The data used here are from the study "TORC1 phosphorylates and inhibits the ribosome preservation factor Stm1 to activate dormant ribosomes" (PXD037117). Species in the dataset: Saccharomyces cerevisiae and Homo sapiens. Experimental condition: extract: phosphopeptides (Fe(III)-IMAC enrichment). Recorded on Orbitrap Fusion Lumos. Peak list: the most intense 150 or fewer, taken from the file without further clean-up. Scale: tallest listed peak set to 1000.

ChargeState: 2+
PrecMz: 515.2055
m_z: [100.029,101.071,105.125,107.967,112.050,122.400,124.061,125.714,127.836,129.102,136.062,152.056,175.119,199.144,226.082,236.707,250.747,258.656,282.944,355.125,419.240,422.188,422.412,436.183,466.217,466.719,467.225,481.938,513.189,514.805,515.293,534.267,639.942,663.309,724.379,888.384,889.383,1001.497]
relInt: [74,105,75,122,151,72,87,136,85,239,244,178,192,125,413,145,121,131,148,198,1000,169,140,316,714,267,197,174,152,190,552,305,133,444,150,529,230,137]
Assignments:
175.119	y(1)
419.240	y(3)
534.267	y(4)
663.309	y(5)
513.189	b(5)-98
466.217	precursor-98^2+
101.071	imm(Q)
466.719	precursor-98^2+ iso1
467.225	precursor-98^2+ iso2
Shortlist:
#1 AS(ph)QEDPFR (confidence 99%)
Mods: phosphorylation on S2 | Matched intensity: 38% | Measured neutral mass: 1028.396 Da | Residues whose order the peaks leave open: A1-Q3, P6-F7